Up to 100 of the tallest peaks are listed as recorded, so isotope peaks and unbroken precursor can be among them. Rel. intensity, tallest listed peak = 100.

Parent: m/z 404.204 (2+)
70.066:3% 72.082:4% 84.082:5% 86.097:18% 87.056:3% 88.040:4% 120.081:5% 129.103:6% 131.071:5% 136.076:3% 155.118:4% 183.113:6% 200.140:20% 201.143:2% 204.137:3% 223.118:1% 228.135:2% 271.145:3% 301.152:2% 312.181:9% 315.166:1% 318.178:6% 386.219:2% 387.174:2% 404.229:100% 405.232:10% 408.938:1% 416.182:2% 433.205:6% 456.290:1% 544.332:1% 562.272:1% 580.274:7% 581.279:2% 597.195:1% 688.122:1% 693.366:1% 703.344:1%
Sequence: NLFDNGK, 99%
Chemical formula: C35H54N10O12 | Matched intensity: 37% | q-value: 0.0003 | Measured neutral mass: 806.393 Da
Ion assignments: 200.140 a2+ | 86.097 immonium L/I | 580.274 y5+ | 129.103 y1-H2O+ | 318.178 y3+ | 433.205 y4+ | 84.082 immonium K-NH3 | 120.081 immonium F | 88.040 immonium D | 204.137 y2+ | 87.056 a1+ | 581.279 y5+ isotope | 416.182 y4-NH3+ | 301.152 y3-NH3+ | 228.135 b2+ | 201.143 a2+ isotope | 693.366 y6+

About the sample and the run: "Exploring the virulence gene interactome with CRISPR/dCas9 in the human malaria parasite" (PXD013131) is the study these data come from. Species sampled: Plasmodium falciparum 3D7. Experimental condition: strain: 3D7. The protease used was trypsin. Fragmentation by HCD; spectra measured on Q Exactive HF-X.